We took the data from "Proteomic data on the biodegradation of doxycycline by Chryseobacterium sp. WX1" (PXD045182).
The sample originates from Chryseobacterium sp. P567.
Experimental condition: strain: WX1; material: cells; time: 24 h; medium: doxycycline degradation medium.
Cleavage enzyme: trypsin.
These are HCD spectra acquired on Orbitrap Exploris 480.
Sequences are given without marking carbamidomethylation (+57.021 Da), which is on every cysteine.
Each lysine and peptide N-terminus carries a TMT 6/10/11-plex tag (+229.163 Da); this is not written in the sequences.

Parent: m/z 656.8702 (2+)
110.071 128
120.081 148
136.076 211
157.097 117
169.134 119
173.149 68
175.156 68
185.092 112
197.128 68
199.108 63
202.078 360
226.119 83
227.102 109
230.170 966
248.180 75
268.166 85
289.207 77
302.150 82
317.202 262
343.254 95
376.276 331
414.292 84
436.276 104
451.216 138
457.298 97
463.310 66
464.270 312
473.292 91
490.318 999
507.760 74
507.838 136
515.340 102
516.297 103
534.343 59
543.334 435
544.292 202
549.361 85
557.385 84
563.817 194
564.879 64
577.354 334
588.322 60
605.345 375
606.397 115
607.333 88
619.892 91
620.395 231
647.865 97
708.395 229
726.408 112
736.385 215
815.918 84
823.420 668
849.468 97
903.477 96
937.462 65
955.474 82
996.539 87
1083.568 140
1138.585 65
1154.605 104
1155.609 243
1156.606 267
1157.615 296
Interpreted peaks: 376.28 y1; 490.32 y2; 605.35 y3; 736.39 y4; 849.47 y5; 996.54 y6; 317.20 b1; 464.27 b2; 577.35 b3; 708.40 b4; 823.42 b5; 937.46 b6; 473.29 y2-NH3; 588.32 y3-NH3; 289.21 a1; 436.28 a2; 549.36 a3; 647.87 p-H2O(2+); 120.08 imm. F; 230.17 whole tag
Sequences that fit:
1. SFLMN[Deamidated]NK, probability 0.99
Modifications: deamidation on N5
Calculated mass: 1311.7263 Da
Precursor error: -0.3 ppm
Bond coverage: 6 of 6
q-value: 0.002
Precursor neutral mass: 1311.726 Da
Order taken from the database: none